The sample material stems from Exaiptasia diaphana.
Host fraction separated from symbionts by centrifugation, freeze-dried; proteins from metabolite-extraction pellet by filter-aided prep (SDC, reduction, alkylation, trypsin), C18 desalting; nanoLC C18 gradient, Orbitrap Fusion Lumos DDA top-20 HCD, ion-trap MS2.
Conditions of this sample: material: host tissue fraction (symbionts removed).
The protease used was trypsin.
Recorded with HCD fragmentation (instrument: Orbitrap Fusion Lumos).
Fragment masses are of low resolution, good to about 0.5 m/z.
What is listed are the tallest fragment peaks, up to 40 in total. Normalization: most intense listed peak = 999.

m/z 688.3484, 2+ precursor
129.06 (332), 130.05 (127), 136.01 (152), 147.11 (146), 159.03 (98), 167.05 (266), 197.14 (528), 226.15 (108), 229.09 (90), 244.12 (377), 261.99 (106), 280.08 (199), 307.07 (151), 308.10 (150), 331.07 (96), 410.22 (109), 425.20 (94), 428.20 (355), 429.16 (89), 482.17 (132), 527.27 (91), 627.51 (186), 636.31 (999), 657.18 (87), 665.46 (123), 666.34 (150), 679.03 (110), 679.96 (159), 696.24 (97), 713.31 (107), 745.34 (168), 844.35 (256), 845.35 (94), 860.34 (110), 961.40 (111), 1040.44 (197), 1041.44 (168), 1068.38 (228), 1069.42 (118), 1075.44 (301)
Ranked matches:
1) H[Carbamidomethyl]LTTGEVVGYDK (possible)
2) [Carbamidomethyl]-HLTTGEVVGYDK (unlikely)
Measured neutral mass: 1374.682 Da
Fragment annotation, assuming the first: 129.06 y1-H2O | 136.01 Y immonium | 147.11 y1 | 167.05 a1 | 244.12 y2-H2O | 261.99 y2 | 280.08 a2 | 425.20 y3 | 482.17 y4 | 696.24 b6 | 1068.38 y10 | 1069.42 y10 13C